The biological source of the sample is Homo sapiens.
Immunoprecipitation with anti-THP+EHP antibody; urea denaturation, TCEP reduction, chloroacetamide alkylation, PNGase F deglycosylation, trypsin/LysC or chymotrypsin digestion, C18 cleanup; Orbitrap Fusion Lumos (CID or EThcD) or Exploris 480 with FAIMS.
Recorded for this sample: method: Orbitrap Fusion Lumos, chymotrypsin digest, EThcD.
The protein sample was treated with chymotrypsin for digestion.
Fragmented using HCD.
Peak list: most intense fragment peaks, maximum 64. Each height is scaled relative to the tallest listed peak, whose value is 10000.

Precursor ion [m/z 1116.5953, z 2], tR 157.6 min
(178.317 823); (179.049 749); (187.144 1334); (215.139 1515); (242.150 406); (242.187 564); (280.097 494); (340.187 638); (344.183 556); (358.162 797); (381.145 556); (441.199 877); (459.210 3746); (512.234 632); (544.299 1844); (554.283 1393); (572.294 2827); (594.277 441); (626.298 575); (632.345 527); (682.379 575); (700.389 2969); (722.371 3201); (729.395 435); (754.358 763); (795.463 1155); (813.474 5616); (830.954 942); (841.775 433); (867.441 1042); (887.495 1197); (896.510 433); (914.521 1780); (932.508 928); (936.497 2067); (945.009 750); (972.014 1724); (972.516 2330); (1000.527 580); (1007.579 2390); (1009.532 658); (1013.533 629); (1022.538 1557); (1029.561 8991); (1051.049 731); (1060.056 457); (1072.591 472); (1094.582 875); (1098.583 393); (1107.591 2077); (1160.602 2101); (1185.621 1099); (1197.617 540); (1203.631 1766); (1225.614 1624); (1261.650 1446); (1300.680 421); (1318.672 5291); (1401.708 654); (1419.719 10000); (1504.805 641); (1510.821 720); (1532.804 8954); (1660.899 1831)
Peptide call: TLEDLKITGTMPPLPLEATGL, carrying a sodium ion in place of a proton (+21.982 Da) at an undetermined site
Match confidence: fairly confident, 90%
Protein match: Monocyte differentiation antigen CD14 (CD14, P08571)
Protein positions: 122-142
Assignments: {"187.14": "a2", "215.14": "b2", "242.19": "internal LK", "344.18": "b3", "358.16": "internal LED", "441.20": "b4-H2O", "459.21": "b4", "512.23": "y5", "544.30": "a5", "554.28": "b5-H2O", "572.29": "b5", "682.38": "b6-H2O", "700.39": "b6", "722.37": "y7", "795.46": "b7-H2O", "813.47": "b7", "830.95": "y16^2", "887.50": "y17^2", "896.51": "b8-H2O", "914.52": "b8", "932.51": "y9", "936.50": "b17^2", "945.01": "y18^2", "972.01": "b18^2", "972.52": "b18^2 isotope", "1000.53": "y19-H2O^2", "1009.53": "y19^2", "1013.53": "b19-H2O^2", "1022.54": "b19^2", "1029.56": "y10", "1051.05": "b20^2", "1072.59": "b10", "1107.59": "p-H2O^2", "1160.60": "y11", "1185.62": "b11-H2O", "1203.63": "b11", "1261.65": "y12", "1300.68": "b12", "1318.67": "y13", "1401.71": "y14-H2O", "1419.72": "y14", "1510.82": "b14", "1532.80": "y15", "1660.90": "y16"}